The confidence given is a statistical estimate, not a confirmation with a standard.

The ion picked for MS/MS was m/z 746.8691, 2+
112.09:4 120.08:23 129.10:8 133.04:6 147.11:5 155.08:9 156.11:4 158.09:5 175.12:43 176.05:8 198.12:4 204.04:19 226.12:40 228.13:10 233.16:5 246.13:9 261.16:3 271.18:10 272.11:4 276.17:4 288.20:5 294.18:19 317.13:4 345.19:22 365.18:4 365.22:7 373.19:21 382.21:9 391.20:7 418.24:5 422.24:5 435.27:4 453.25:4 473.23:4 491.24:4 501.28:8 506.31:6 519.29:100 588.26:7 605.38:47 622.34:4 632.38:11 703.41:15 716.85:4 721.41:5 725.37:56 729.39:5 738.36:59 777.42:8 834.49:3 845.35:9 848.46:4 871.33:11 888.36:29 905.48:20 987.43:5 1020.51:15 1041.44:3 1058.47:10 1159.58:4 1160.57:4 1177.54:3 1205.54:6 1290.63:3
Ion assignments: 175.12 (y(1)), 288.20 (y(2)), 435.27 (y(3)), 506.31 (y(4)), 605.38 (y(5)), 777.42 (y(7)), 848.46 (y(8)), 905.48 (y(9)), 453.25 (y(9)++), 1020.51 (y(10)), 204.04 (b(1)), 317.13 (b(2)), 473.23 (b(3)), 588.26 (b(4)), 888.36 (b(8)), 987.43 (b(9)), 1058.47 (b(10)), 1205.54 (b(11)), 158.09 (y(1)-NH3), 271.18 (y(2)-NH3), 418.24 (y(3)-NH3), 1159.58 (y(11)-NH3), 871.33 (b(8)-NH3), 1041.44 (b(10)-NH3), 176.05 (a(1)), 1177.54 (a(11)), 738.36 (parent-NH3++), 233.16 (internal FI-CO), 261.16 (internal FI), 112.09 (imm(R-NH3)), 120.08 (imm(F)), 133.04 (imm(C(cam)))
Ranked matches:
1) [Carbamyl]-C[Carbamidomethyl]LRDGAGDVAFIR: high
Modifications: carbamylation on the N-terminus and carbamidomethylation on C1 | Monoisotopic mass: 1491.7252 Da | Error: -1.1 ppm | Share of listed intensity explained: 48% | Residues the ladder does not order: G7-D8

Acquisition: Sample organism: Homo sapiens. The sample: material: lung tissue; clinical group: lung squamous cell carcinoma tumor; method: label-free LC-MS/MS, Q Exactive, basic reversed-phase fractionation; fraction: bRPLC fraction 01. Proteolysis was carried out with trypsin. Fragmentation by HCD.